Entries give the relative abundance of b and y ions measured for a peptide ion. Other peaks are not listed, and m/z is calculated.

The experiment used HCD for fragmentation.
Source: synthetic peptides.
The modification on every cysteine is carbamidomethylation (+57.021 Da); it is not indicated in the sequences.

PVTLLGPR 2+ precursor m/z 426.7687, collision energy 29
* 175.119,18 y1
* 197.128,29 b2
* 272.172,5 y2
* 298.176,14 b3
* 329.193,16 y3
* 442.277,17 y4
* 555.361,12 y5
* 656.409,100 y6
* 755.477,18 y7

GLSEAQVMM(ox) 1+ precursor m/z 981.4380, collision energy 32
* 166.053,84 y1
* 171.113,11 b2
* 258.145,16 b3
* 297.094,100 y2
* 387.187,21 b4
* 396.162,22 y3
* 458.225,35 b5
* 524.221,12 y4
* 586.283,34 b6
* 595.258,8 y5
* 685.352,32 b7
* 816.392,8 b8

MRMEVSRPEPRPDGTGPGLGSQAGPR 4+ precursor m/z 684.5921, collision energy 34
* 175.119,3 y1
* 272.172,1 y2
* 288.149,1 b2
* 324.154,1 b5++
* 329.193,2 y3
* 400.230,2 y4
* 445.720,7 b7++
* 457.232,1 b11+++
* 470.254,1 y10++
* 527.926,14 b13+++
* 548.232,1 b4
* 558.768,9 b9++
* 580.615,1 b15+++
* 599.623,2 b16+++
* 615.321,3 y6
* 647.300,1 b5
* 650.981,2 b18+++
* 672.342,8 y7
* 685.345,100 b11++
* 688.675,2 b19+++
* 730.045,2 y22+++
* 734.332,1 b6
* 773.060,1 y23+++
* 779.379,2 b22+++
* 785.426,1 y8
* 791.385,1 b13++
* 803.058,1 b23+++
* 810.416,7 y17++
* 816.740,3 y24+++
* 822.065,2 b24+++
* 842.448,2 y9
* 923.464,4 y19++
* 939.501,2 y10
* 996.522,1 y11
* 1154.591,5 y13

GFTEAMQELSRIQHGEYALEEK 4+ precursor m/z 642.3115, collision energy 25
* 147.113,4 y1
* 205.097,2 b2
* 276.155,12 y2
* 306.145,21 b3
* 435.187,10 b4
* 506.225,6 b5
* 520.599,2 y13+++
* 538.256,5 y9++
* 543.600,2 b14+++
* 558.293,3 y14+++
* 589.319,2 y5
* 601.307,6 y15+++
* 605.621,2 b16+++
* 643.994,11 y16+++
* 682.337,2 b12++
* 683.655,2 b18+++
* 687.674,35 y17+++
* 711.353,94 y18+++
* 736.878,3 y12++
* 752.383,7 y6
* 754.367,100 y19+++
* 764.364,4 b20+++
* 780.394,5 y13++
* 836.936,4 y14++
* 881.425,2 y7
* 901.458,7 y15++
* 938.447,5 y8
* 965.487,6 y16++
* 1024.978,2 b18++
* 1066.526,4 y18++
* 1075.505,2 y9

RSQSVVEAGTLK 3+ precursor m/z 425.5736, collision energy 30
* 147.113,17 y1
* 186.603,2 b3++
* 230.119,7 b4++
* 244.140,7 b2
* 260.197,16 y2
* 279.653,3 b5++
* 361.245,8 y3
* 372.199,21 b3
* 418.266,19 y4
* 459.231,100 b4
* 489.303,50 y5
* 558.299,86 b5
* 618.346,71 y6
* 657.368,20 b6
* 717.414,73 y7
* 786.410,9 b7

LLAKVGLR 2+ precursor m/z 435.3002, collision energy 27
* 175.119,6 y1
* 227.175,30 b2
* 286.698,7 y5++
* 288.203,1 y2
* 298.213,4 b3
* 322.216,32 y6++
* 345.224,16 y3
* 378.758,38 y7++
* 426.307,4 b4
* 444.293,34 y4
* 525.376,4 b5
* 572.388,25 y5
* 643.425,100 y6
* 695.481,1 b7
* 756.509,9 y7

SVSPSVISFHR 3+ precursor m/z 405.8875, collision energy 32
* 156.593,2 y2++
* 175.119,33 y1
* 187.108,47 b2
* 230.127,2 y3++
* 273.643,4 y4++
* 274.140,7 b3
* 312.178,14 y2
* 330.185,8 y5++
* 371.193,7 b4
* 379.719,2 y6++
* 423.235,6 y7++
* 459.246,22 y3
* 471.761,16 y8++
* 515.277,4 y9++
* 521.272,2 b10++
* 546.278,100 y4
* 659.362,99 y5
* 758.431,37 y6
* 845.463,73 y7
* 942.516,3 y8

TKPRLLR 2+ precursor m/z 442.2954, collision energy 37
* 175.119,100 y1
* 230.150,11 b2
* 288.203,10 y2
* 327.724,48 y5++
* 391.772,10 y6++
* 401.287,10 y3
* 654.441,20 y5
* 709.472,13 b6